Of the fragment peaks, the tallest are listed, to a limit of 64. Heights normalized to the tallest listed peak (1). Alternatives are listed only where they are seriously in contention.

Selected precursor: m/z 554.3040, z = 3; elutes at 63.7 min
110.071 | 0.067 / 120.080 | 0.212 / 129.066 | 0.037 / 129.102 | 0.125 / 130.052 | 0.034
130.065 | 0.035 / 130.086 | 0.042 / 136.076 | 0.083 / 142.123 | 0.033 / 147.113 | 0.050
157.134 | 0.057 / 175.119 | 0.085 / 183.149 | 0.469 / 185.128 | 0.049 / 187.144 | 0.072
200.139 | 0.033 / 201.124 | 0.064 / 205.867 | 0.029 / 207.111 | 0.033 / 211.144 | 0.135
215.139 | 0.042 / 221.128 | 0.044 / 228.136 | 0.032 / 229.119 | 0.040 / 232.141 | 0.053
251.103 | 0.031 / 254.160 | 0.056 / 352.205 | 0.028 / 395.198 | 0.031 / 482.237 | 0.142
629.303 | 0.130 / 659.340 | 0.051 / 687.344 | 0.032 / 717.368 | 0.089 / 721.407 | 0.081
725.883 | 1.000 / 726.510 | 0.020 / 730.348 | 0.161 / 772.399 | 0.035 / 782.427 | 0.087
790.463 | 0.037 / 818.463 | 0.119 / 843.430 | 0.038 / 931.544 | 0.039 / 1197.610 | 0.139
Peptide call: PLPRPWALTFSYGR 0.99
Modified residues: none | Calculated monoisotopic mass: 1659.8885 Da | Bonds covered: 10 of 13 | Residues the ladder does not order: P3-R4, P5-A7
Fragment assignments:
110.071 | 0.067 (?) / 120.080 | 0.212 (Imm-F) / 129.066 | 0.037 (?) / 129.102 | 0.125 (?) / 130.052 | 0.034 (?)
130.065 | 0.035 (?) / 130.086 | 0.042 (?) / 136.076 | 0.083 (Imm-Y) / 142.123 | 0.033 (?) / 147.113 | 0.050 (?)
157.134 | 0.057 (internal AL-CO) / 175.119 | 0.085 (y1) / 183.149 | 0.469 (a2) / 185.128 | 0.049 (internal AL) / 187.144 | 0.072 (internal LT-CO)
200.139 | 0.033 (?) / 201.124 | 0.064 (?) / 205.867 | 0.029 (?) / 207.111 | 0.033 (?) / 211.144 | 0.135 (b2)
215.139 | 0.042 (internal LT) / 221.128 | 0.044 (?) / 228.136 | 0.032 (?) / 229.119 | 0.040 (?) / 232.141 | 0.053 (y2)
251.103 | 0.031 (internal SY) / 254.160 | 0.056 (internal PR) / 352.205 | 0.028 (?) / 395.198 | 0.031 (y3) / 482.237 | 0.142 (y4)
629.303 | 0.130 (y5) / 659.340 | 0.051 (?) / 687.344 | 0.032 (?) / 717.368 | 0.089 (y12-NH3^2+) / 721.407 | 0.081 (?)
725.883 | 1.000 (y12^2+) / 726.510 | 0.020 (?) / 730.348 | 0.161 (y6) / 772.399 | 0.035 (?) / 782.427 | 0.087 (y13^2+)
790.463 | 0.037 (?) / 818.463 | 0.119 (b7) / 843.430 | 0.038 (y7) / 931.544 | 0.039 (b8) / 1197.610 | 0.139 (y10)

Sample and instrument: Species listed for the study: Homo sapiens and Mus musculus. The sample: strain: C57BL/6; material: cerebellum; genotype: Sacs knockout; extract: whole tissue lysate (8 M urea); method: Orbitrap Exploris 480. The peptides come from proteins digested with trypsin. Fragmentation = HCD.